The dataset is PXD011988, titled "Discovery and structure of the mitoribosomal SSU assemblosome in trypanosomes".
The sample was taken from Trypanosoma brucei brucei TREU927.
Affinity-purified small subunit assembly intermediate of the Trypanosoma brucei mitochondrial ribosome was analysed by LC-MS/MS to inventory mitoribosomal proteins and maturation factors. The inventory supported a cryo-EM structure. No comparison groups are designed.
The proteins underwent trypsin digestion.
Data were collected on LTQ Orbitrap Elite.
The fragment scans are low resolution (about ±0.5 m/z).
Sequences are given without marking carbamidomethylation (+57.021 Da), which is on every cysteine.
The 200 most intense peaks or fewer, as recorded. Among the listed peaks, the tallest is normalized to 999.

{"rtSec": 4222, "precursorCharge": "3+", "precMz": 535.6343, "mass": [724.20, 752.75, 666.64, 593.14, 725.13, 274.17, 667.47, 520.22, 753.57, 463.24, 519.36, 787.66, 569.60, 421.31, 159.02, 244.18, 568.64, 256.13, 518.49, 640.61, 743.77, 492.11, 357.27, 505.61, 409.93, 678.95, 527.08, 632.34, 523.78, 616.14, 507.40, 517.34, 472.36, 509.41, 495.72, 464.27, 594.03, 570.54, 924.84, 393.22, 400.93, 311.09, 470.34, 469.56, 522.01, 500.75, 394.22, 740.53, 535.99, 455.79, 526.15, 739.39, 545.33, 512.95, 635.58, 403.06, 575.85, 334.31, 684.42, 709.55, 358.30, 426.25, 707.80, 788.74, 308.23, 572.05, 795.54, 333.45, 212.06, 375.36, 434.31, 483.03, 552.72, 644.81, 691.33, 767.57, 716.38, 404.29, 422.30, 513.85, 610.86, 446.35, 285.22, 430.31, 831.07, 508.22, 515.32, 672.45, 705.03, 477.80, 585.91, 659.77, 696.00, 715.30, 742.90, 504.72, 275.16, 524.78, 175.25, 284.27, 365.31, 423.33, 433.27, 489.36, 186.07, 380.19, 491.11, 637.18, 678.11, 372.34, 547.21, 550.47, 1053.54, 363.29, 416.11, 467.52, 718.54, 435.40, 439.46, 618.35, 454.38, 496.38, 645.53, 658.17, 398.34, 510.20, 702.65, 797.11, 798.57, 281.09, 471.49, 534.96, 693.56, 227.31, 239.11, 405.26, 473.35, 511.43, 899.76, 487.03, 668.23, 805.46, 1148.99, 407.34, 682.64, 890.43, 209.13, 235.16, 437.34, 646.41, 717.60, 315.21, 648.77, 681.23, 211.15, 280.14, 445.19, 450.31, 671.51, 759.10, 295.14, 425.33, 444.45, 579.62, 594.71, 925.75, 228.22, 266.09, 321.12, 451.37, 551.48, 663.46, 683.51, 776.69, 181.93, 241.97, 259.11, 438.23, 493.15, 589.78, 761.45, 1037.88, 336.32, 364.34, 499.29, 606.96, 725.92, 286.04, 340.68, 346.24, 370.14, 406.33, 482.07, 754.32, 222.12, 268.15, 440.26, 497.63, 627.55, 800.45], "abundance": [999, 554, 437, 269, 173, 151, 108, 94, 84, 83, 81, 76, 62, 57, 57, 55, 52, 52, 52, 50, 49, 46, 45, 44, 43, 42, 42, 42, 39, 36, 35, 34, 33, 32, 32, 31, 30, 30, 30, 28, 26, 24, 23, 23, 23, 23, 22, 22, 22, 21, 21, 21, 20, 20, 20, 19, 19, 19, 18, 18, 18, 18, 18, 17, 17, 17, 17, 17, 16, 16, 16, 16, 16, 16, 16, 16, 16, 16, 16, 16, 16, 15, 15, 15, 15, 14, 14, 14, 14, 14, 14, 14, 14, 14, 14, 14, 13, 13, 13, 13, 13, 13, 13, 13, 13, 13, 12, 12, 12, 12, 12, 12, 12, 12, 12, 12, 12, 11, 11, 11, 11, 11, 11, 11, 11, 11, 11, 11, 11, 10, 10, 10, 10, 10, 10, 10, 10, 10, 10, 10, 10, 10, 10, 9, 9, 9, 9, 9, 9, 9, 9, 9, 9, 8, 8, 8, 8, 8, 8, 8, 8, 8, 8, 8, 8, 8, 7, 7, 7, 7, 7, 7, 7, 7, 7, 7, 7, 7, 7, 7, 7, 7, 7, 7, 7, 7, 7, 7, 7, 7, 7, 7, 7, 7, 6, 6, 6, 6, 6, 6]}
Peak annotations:
mz,ion
244.18,y2
357.27,y3
470.34,y4
569.60,y5
640.61,y6
787.66,y7
924.84,y8
463.24,y8++
593.14,y10++
666.64,y11++
724.20,y12++
752.75,y13++
274.17,b3
421.31,b4
409.93,b7++
256.13,b3-H2O
422.30,b4 13C
570.54,y5 13C
788.74,y7 13C
925.75,y8 13C
Putative IDs:
1. TGDFFIHFAVLLPK, probability 0.99
Modifications: none | Formula: C80H117N17O18 | Matched intensity: 49% | Bonds covered: 11 of 13 | Taxon: Trypanosoma brucei | Precursor neutral mass: 1603.881 Da